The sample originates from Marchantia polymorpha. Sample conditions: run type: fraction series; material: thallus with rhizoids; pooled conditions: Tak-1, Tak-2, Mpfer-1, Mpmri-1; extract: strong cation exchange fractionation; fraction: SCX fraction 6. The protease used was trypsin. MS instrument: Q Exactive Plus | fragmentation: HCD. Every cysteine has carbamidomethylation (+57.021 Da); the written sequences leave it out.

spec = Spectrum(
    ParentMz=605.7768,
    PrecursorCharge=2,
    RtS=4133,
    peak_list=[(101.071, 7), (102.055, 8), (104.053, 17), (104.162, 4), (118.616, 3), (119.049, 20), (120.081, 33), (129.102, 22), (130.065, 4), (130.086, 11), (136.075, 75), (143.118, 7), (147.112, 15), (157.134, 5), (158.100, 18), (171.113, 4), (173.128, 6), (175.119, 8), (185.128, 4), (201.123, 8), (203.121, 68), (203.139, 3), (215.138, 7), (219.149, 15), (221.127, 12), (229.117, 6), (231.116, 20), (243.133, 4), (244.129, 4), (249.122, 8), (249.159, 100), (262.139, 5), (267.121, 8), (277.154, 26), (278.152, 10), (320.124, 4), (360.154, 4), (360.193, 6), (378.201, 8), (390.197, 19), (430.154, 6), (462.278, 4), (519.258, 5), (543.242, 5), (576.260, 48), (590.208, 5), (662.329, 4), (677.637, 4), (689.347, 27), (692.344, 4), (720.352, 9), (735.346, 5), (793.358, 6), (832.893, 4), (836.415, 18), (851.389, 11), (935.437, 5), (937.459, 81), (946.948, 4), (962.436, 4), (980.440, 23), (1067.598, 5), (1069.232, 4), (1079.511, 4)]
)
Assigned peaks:
147.112 y1 +K
278.152 y2 +M
462.278 y4 +AI
720.352 y6 +EE
851.389 y7 +M
980.440 y8 +E
1079.511 y9 +V
231.116 b2 +MV
360.154 b3 +E
129.102 y1-H2O
130.086 y1-NH3
962.436 y8-H2O
203.121 a2
102.055 imm E
104.053 imm M
Candidate: MVEMEEAIMK (confidence 0.99)
Elemental formula: C50H87N11O17S3; Calculated monoisotopic mass: 1209.5444 Da; Error: -4.4 ppm; Intensity explained: 25%; Order not shown by the fragments: A7-I8